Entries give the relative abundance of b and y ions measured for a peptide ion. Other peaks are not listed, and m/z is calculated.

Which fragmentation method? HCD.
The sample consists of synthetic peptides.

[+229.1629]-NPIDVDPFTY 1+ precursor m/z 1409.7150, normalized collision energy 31
[283.129:0.01] (y2)
[344.213:0.35] (b1)
[441.266:0.07] (b2)
[527.250:0.04] (y4)
[554.350:0.13] (b3)
[642.277:0.01] (y5)
[669.377:0.72] (b4)
[768.445:0.20] (b5)
[883.472:1.00] (b6)
[980.525:0.03] (b7)
[1066.509:0.03] (y9)
[1127.593:0.04] (b8)
[1228.641:0.02] (b9)

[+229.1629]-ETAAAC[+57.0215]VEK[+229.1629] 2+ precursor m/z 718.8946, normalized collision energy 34
[359.213:0.91] (b1)
[376.276:1.00] (y1)
[460.260:0.56] (b2)
[505.318:0.45] (y2)
[531.298:0.68] (b3)
[602.335:0.60] (b4)
[604.387:0.22] (y3)
[673.372:0.60] (b5)
[764.417:0.46] (y4)
[833.402:0.45] (b6)
[835.455:0.52] (y5)
[906.492:0.52] (y6)
[932.471:0.25] (b7)
[977.529:0.34] (y7)
[1078.576:0.46] (y8)

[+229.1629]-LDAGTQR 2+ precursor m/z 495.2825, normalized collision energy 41
[175.119:0.92] (y1)
[303.178:0.05] (y2)
[343.254:0.20] (b1)
[458.281:0.72] (b2)
[461.247:0.06] (y4)
[529.318:0.31] (b3)
[532.284:1.00] (y5)
[586.340:0.45] (b4)
[647.311:0.21] (y6)
[687.387:0.22] (b5)